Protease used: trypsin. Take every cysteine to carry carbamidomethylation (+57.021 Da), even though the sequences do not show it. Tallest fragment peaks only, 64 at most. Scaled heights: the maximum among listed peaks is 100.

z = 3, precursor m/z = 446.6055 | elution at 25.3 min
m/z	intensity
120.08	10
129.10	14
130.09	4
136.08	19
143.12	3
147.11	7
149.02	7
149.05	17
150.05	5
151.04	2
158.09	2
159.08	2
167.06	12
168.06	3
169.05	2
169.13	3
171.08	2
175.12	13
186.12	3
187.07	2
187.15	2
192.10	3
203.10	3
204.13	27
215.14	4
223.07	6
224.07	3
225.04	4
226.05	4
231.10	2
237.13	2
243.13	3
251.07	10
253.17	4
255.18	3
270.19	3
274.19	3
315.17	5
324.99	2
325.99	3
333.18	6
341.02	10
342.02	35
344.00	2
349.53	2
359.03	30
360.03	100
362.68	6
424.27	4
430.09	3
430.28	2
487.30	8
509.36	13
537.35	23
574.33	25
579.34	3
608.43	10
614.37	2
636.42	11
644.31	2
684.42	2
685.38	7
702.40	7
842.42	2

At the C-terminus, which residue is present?
Arginine (R)

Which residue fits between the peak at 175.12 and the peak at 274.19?
The gap equals 99.07 and corresponds to valine (V), which has a residue mass of 99.07.

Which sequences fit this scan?
LRPGIVQSGGVVR
ID confidence: almost certain, 99%

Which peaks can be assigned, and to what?
y1-NH3 = 158.09, y1 = 175.12, b2-NH3 = 253.17, b2 = 270.19, y2 = 274.19, int. VQS = 315.17, b4 = 424.27, y4 = 430.28, y5 = 487.30, a5 = 509.36, b5 = 537.35, y6 = 574.33, a6 = 608.43, b6 = 636.42, y7-NH3 = 685.38, y7 = 702.40

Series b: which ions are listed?
b2, b4, b5 and b6.

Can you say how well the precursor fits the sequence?
Against the calculated m/z of 446.6052, the error is +0.6 ppm.